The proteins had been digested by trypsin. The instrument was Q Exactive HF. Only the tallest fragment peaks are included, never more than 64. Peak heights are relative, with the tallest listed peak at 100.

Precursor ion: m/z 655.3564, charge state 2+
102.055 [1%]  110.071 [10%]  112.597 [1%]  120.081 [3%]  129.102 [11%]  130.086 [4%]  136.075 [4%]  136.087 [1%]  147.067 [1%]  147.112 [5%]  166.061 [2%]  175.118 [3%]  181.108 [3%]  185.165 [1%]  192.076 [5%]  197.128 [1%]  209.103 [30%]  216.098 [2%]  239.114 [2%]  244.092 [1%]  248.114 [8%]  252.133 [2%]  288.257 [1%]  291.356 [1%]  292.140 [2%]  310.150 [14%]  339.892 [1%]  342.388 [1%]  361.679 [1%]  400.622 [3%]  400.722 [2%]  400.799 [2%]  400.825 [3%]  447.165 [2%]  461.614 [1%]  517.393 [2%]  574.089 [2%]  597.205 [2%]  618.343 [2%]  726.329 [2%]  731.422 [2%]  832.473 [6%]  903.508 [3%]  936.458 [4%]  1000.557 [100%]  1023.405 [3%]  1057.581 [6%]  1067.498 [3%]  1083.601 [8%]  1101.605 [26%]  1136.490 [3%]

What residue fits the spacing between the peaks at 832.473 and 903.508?
The separation is 71.035, consistent with alanine (A) at residue mass 71.037.

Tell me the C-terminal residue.
Arginine (R)

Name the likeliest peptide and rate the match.
AHTPATLGLC(cam)LR
Confidence in the match: 99%
Alternatives: n/a

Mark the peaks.
175.12 = y1; 618.34 = y5; 731.42 = y6; 832.47 = y7; 903.51 = y8; 1000.56 = y9; 1101.61 = y10; 209.10 = b2; 310.15 = b3; 1083.60 = y10-18; 292.14 = b3-18; 181.11 = a2; 239.11 = int HT; 110.07 = immonium H

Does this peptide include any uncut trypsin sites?
No, none.

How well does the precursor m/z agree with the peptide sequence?
The m/z should be 655.3559 in theory, so the error is +0.8 ppm.

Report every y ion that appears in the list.
y1, y5, y6, y7, y8, y9 and y10.